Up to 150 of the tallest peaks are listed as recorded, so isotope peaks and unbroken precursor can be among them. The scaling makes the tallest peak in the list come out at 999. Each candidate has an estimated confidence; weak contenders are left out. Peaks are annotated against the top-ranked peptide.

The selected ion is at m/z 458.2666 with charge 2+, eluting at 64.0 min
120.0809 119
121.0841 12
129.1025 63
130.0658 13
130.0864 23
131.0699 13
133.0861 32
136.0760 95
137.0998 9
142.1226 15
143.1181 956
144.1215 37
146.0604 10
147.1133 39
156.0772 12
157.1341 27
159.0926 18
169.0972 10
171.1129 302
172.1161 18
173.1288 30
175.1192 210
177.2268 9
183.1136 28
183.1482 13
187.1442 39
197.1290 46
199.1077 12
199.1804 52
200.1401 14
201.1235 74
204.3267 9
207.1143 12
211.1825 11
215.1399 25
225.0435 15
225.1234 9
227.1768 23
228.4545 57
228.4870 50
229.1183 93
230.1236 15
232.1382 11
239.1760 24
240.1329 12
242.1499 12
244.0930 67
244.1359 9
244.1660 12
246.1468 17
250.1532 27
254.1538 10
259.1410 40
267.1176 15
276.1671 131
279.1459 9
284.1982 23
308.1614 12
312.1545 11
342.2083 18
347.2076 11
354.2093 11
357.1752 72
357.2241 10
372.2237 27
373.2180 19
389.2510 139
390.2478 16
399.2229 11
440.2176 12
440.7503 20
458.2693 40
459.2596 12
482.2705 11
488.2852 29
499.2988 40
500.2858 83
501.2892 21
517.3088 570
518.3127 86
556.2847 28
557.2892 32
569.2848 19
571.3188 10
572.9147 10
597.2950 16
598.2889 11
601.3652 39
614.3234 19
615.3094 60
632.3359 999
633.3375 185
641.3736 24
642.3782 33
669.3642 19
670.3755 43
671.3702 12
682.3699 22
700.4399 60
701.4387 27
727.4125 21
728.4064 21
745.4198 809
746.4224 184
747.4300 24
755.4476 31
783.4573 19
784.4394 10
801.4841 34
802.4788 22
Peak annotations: 143.1181 a_2+; 144.1215 a_2+ isotope; 171.1129 b_2+; 172.1161 b_2+ isotope; 175.1192 y_1+; 187.1442 int(LT-CO); 197.1290 int(LT-H2O); 199.1804 int(LL-CO); 201.1235 int(LD-CO); 215.1399 int(LT); 227.1768 int(LL); 229.1183 int(LD); 230.1236 int(LD) isotope; 242.1499 int(QL); 244.0930 int(DQ); 250.1532 y_4-H2O++; 259.1410 y_2-NH3+; 276.1671 y_2+; 284.1982 b_3+; 308.1614 y_5-NH3++; 357.1752 int(LDQ); 372.2237 y_3-NH3+; 373.2180 y_6++; 389.2510 y_3+; 399.2229 b_4+; 458.2693 precursor++; 499.2988 y_4-H2O+; 500.2858 y_4-NH3+; 501.2892 y_4-NH3+ isotope; 517.3088 y_4+; 518.3127 y_4+ isotope; 614.3234 y_5-H2O+; 615.3094 y_5-NH3+; 632.3359 y_5+; 633.3375 y_5+ isotope; 727.4125 y_6-H2O+; 745.4198 y_6+; 746.4224 y_6+ isotope; 747.4300 y_6+ 2nd isotope
Proposed peptides:
1. GLLDQLTR	confident
Mods: none | Calculated mass: 914.5185 Da | Precursor mass error: +0.1 ppm | Share of listed intensity explained: 78% | Protein match: Integrator complex subunit 6-like (INTS6L, Q5JSJ4) | Location: 519-526 | Species: Homo sapiens | Precursor neutral mass: 914.519 Da

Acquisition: Sample organism: Homo sapiens. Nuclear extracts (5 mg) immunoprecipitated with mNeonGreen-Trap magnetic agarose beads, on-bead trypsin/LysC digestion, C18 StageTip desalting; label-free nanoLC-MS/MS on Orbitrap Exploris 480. Experimental condition: strain: HEK-293T; material: nuclear extract; extract: mNeonGreen-Trap immunoprecipitation. Digestion was done with trypsin. Fragment spectra were generated by HCD and measured on Orbitrap Exploris 480.